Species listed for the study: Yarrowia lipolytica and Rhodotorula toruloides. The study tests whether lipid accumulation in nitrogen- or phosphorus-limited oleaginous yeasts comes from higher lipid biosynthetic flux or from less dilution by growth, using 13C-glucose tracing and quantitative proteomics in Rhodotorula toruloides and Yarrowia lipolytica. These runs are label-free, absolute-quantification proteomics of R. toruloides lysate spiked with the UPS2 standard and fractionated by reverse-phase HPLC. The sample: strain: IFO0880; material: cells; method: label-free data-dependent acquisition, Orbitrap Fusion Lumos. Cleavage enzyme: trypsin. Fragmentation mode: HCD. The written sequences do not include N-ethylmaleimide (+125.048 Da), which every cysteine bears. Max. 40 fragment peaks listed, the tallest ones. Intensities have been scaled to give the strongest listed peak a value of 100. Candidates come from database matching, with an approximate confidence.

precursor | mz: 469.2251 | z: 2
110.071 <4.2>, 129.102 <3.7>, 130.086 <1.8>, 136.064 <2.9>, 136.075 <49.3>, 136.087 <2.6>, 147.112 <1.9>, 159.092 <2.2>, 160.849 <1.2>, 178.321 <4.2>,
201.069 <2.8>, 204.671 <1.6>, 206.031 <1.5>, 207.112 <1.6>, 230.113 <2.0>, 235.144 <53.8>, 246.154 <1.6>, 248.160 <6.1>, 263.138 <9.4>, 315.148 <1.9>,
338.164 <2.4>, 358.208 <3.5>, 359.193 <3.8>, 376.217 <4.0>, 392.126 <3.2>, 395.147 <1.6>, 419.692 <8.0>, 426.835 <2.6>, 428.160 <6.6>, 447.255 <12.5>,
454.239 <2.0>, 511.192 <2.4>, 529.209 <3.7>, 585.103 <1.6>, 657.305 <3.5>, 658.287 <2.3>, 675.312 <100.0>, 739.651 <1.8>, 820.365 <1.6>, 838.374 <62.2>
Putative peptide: VYCAQTK
Match confidence: 0.99
Modified residues: only the fixed ones; Intensity explained: 89%; Backbone bonds with an ion: 6 of 6; Observed mass: 936.436 Da; Residues whose order the peaks leave open: none
Marked peaks: y5 = 675.312; y6 = 838.374; a2 = 235.144; immonium Y = 136.075; y4 = 447.255; b2 = 263.138; y6 2+ = 419.692; int CAQ = 428.160; y2 = 248.160; y3 = 376.217; y3-NH3 = 359.193; y1-H2O = 129.102; int CAQT = 529.209; y3-H2O = 358.208; y5-H2O = 657.305; int YC = 392.126; y5-NH3 = 658.287; int QT = 230.113; y1 = 147.112; y1-NH3 = 130.086; y6-H2O = 820.365